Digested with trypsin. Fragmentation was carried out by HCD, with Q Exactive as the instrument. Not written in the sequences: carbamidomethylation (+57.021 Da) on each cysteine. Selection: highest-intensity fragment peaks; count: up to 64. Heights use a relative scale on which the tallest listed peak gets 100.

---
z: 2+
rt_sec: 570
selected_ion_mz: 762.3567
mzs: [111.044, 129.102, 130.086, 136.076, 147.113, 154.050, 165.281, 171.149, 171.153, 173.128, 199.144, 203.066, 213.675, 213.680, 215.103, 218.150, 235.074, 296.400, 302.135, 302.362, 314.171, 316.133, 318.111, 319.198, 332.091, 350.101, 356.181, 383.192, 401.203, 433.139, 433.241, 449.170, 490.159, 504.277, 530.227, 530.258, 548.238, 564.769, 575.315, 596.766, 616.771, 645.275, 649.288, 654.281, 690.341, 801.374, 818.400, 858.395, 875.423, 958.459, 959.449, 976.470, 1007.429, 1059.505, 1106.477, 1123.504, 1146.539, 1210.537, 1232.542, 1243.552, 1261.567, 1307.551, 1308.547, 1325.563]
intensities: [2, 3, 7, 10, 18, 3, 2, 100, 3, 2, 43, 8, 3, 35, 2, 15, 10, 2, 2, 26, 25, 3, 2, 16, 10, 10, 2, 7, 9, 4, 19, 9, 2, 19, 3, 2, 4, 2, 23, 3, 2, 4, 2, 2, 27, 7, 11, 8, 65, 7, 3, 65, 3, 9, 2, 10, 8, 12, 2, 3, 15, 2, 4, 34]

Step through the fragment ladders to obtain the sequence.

Precursor: m/z 762.3567; charge: 2+; neutral mass: 1522.699 Da.

We read the y series from the C-terminus, starting from water plus a proton (19.018):
y1 147.113: +128.095 = K
y2 218.150: +71.037 = A
y3 319.198: +101.048 = T
y4 433.241: +114.043 = N
y5 504.277: +71.036 = A
y6 575.315: +71.038 = A
y7 690.341: +115.026 = D
y8 818.400: +128.059 = Q
y9 875.423: +57.023 = G
y10 976.470: +101.047 = T
y11 1123.504: +147.034 = M(+15.99)
y12 1210.537: +87.033 = S
y13 1325.563: +115.026 = D
From the final y ion to the full peptide (MH+): 198.14 = perhaps V + V

With a proton (1.007) as the starting point, the b ladder from the N-terminus reads:
b2 199.144: +198.137 = perhaps V + V
b3 314.171: +115.027 = D
b4 401.203: +87.032 = S
b5 548.238: +147.035 = M(+15.99)
b6 649.288: +101.050 = T

That gives (198.137 Da)DSM[+15.9949]TGQDAANTAK; these steps do not settle the rest.

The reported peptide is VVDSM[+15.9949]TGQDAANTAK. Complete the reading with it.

The gap of 198.137 is VV, calculated 198.137.
Total: 1522.693 Da calculated, 1522.699 Da from the precursor.

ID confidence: very strong
Fragment assignments: 129.102 (y1-H2O), 130.086 (y1-NH3), 147.113 (y1), 171.149 (a2), 199.144 (b2), 203.066 (int(DS)), 215.103 (int(VD)), 218.150 (y2), 235.074 (int(SM[+15.9949])), 302.135 (int(VDS)), 314.171 (b3), 319.198 (y3), 332.091 (int(DSM[+15.9949]-H2O)), 350.101 (int(DSM[+15.9949])), 383.192 (b4-H2O), 401.203 (b4), 433.241 (y4), 449.170 (int(VDSM[+15.9949])), 504.277 (y5), 530.227 (b5-H2O), 548.238 (b5), 575.315 (y6), 596.766 (y12-H2O^2), 649.288 (b6), 654.281 (y13-H2O^2), 690.341 (y7), 801.374 (y8-NH3), 818.400 (y8), 858.395 (y9-NH3), 875.423 (y9), 958.459 (y10-H2O), 959.449 (y10-NH3), 976.470 (y10), 1059.505 (y11-CH4SO), 1106.477 (y11-NH3), 1123.504 (y11), 1146.539 (y12-CH4SO), 1210.537 (y12), 1261.567 (y13-CH4SO), 1307.551 (y13-H2O), 1308.547 (y13-NH3), 1325.563 (y13)